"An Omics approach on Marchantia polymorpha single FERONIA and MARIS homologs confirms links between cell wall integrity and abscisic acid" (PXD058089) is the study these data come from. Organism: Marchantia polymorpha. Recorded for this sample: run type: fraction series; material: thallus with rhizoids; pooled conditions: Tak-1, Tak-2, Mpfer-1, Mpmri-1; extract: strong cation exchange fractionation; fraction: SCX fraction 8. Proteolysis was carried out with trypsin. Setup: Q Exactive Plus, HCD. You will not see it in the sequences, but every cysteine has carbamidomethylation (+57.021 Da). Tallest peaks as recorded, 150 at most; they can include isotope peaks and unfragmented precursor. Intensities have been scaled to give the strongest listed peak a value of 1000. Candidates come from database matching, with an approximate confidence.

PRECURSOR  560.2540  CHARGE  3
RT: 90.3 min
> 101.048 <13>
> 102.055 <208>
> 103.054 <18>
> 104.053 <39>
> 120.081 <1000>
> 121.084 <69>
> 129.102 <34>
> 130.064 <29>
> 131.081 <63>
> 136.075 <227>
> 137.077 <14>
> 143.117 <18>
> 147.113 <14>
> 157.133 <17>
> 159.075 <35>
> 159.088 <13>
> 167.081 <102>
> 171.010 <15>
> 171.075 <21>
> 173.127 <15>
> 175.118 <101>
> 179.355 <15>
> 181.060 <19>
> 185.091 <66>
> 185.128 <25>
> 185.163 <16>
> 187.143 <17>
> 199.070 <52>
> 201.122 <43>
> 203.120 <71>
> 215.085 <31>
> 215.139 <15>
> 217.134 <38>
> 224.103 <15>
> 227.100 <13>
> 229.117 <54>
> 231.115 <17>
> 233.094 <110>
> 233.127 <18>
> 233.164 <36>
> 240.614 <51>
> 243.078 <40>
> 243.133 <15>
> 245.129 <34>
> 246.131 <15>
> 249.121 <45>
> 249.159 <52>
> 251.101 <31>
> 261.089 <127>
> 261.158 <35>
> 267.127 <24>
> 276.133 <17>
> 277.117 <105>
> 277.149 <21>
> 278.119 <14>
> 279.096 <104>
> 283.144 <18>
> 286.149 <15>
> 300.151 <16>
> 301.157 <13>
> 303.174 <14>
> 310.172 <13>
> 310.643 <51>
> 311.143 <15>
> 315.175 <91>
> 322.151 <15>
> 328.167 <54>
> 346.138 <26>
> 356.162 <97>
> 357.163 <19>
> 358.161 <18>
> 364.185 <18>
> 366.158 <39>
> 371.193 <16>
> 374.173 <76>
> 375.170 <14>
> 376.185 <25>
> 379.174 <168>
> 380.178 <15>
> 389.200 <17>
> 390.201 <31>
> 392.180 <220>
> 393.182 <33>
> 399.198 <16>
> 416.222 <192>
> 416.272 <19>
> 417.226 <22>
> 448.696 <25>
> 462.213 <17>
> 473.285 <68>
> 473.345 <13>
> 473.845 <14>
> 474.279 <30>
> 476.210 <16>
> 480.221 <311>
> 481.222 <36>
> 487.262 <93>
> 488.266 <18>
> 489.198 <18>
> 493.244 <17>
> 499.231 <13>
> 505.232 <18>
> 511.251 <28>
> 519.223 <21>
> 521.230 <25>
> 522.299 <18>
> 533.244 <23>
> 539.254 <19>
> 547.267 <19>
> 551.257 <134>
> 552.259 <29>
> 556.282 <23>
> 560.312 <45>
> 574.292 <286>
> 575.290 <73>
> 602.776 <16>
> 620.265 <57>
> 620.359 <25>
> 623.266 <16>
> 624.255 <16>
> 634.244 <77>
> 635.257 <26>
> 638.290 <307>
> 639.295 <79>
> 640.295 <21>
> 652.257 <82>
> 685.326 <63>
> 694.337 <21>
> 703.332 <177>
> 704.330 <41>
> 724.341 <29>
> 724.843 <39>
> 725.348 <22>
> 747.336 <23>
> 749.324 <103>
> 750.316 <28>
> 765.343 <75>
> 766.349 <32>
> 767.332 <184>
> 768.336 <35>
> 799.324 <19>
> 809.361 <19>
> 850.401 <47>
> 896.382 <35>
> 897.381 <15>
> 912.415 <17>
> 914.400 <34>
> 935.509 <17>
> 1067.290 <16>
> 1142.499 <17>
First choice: EMIYDLFESATGM(ox)R
Probability: 0.99
Other candidates: none
Modified residues: oxidation on M13 | Chemical formula: C72H111N17O25S2 | Calculated mass: 1677.7378 Da | Intensity explained: 74% | Backbone bonds with an ion: 12 of 13 | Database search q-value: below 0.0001 | Observed mass: 1677.740 Da | Order not shown by the fragments: E1-M2
Peak identities: [(102.055, "a1"), (104.053, "Imm-M"), (120.081, "Imm-F"), (121.084, "Imm-F isotope"), (131.081, "int SA-CO"), (136.075, "Imm-Y"), (137.077, "Imm-Y isotope"), (159.075, "int SA"), (175.118, "y1"), (201.122, "int DL-CO"), (217.134, "int MI-CO"), (229.117, "int DL"), (233.094, "a2"), (233.164, "int LF-CO"), (240.614, "y4^2+"), (243.078, "b2-H2O"), (245.129, "int MI"), (249.121, "int FE-CO"), (251.101, "int YD-CO"), (261.089, "b2"), (261.158, "int LF"), (267.127, "y5-H2O^2+"), (276.133, "y5^2+"), (277.117, "int FE"), (278.119, "int FE isotope"), (279.096, "int YD"), (310.643, "y6-H2O^2+"), (311.143, "y6-H2O^2+ isotope"), (315.175, "y3-CH4SO"), (322.151, "y2"), (356.162, "b3-H2O"), (357.163, "b3-H2O isotope"), (374.173, "b3"), (376.185, "int DLF"), (379.174, "y3"), (380.178, "y3 isotope"), (390.201, "int LFE"), (392.180, "int IYD"), (393.182, "int IYD isotope"), (416.222, "y4-CH4SO"), (417.226, "y4-CH4SO isotope"), (448.696, "y8-H2O^2+"), (462.213, "y4-H2O"), (480.221, "y4"), (481.222, "y4 isotope"), (487.262, "y5-CH4SO"), (488.266, "y5-CH4SO isotope"), (519.223, "b4-H2O"), (533.244, "y5-H2O"), (551.257, "y5"), (552.259, "y5 isotope"), (574.292, "y6-CH4SO"), (638.290, "y6"), (639.295, "y6 isotope"), (640.295, "y6 2nd isotope"), (652.257, "b5"), (703.332, "y7-CH4SO"), (704.330, "y7-CH4SO isotope"), (747.336, "b6-H2O"), (749.324, "y7-H2O"), (765.343, "b6"), (766.349, "b6 isotope"), (767.332, "y7"), (768.336, "y7 isotope"), (850.401, "y8-CH4SO"), (896.382, "y8-H2O"), (897.381, "y8-H2O isotope"), (912.415, "b7"), (914.400, "y8"), (1142.499, "y10")]